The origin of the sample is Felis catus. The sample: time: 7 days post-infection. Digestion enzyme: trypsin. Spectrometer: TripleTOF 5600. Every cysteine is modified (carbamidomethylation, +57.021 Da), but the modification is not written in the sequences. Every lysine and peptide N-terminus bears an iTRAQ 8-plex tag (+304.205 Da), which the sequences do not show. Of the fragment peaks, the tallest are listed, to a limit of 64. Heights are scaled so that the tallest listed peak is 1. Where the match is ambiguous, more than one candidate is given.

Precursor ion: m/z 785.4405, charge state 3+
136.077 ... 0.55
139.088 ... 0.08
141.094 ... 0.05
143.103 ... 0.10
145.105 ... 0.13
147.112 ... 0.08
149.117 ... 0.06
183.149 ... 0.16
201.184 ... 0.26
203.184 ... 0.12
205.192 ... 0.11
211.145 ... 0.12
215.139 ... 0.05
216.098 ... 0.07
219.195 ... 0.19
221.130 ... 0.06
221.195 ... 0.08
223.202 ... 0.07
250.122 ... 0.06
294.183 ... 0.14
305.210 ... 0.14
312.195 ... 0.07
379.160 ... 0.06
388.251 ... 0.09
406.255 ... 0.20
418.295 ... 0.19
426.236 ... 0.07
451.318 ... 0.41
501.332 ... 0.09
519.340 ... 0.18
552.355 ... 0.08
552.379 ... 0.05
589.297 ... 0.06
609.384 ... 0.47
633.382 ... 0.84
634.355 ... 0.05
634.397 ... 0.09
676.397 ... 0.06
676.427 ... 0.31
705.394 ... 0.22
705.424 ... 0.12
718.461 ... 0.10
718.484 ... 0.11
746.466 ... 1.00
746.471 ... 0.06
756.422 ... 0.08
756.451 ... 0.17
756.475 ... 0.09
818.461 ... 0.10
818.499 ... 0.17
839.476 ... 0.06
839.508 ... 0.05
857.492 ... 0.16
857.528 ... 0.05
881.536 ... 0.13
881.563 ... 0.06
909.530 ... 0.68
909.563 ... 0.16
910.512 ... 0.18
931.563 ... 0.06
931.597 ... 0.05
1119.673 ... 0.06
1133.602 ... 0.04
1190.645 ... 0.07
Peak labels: 451.32 = y1 +K, 552.36 = y2 +T, 609.38 = y3 +G, 756.45 = y4 +F, 857.49 = y5 +T, 406.26 = b1 +T, 519.34 = b2 +I, 633.38 = b3 +N, 746.47 = b4 +L, 909.53 = b5 +Y, 1119.67 = b7 +PL, 839.51 = y5-H2O, 501.33 = b2-H2O, 881.54 = a5, 379.16 = internal-TNY, 589.30 = internal-PLTNY, 136.08 = immonium Y, 305.21 = cleaved tag
Best match: TINLYPLTNYTFGTK
Estimated probability: 0.99
Modifications: only the fixed ones
Formula: C96[13C]14H172N24[15N]2O30
Theoretical neutral mass: 2353.3143 Da
Precursor mass error: -6.2 ppm
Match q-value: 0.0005
Protein: Cleavage and polyadenylation specificity factor subunit 5 (NUDT21, A0ABI7W0Y5)
Residues whose order the peaks leave open: P6-L7, T8-Y10